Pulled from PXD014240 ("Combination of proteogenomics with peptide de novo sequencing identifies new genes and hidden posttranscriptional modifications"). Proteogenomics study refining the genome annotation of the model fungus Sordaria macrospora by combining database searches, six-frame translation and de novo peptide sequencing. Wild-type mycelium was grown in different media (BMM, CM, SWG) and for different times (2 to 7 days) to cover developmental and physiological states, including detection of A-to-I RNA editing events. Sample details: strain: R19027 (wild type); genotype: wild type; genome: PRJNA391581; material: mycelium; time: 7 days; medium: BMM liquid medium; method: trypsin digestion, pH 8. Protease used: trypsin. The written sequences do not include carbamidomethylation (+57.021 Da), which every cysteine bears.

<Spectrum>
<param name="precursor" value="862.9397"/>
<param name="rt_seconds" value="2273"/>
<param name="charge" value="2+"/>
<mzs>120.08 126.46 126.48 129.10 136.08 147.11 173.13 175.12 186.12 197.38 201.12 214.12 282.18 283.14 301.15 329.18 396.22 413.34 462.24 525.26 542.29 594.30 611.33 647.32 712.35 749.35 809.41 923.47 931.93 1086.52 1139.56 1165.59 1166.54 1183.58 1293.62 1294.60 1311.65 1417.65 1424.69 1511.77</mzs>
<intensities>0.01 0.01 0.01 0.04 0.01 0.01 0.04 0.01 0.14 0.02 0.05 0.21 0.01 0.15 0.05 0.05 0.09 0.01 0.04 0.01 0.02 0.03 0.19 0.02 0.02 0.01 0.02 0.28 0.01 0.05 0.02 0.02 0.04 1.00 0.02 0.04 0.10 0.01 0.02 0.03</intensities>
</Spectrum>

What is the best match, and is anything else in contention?
NVSLQPYPNTPPNQR
Chance of being right: 99%

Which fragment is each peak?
{"175.12": "y1", "611.33": "y5", "923.47": "y8", "462.24": "y8++", "1086.52": "y9", "1183.58": "y10", "1311.65": "y11", "1511.77": "y13", "214.12": "b2", "301.15": "b3", "542.29": "b5", "594.30": "y5-NH3", "1165.59": "y10-H2O", "1166.54": "y10-NH3", "1293.62": "y11-H2O", "1294.60": "y11-NH3", "647.32": "y11-H2O++", "283.14": "b3-H2O", "396.22": "b4-H2O", "525.26": "b5-NH3", "186.12": "a2", "173.13": "int SL-CO", "201.12": "int SL", "329.18": "int SLQ", "136.08": "imm. Y"}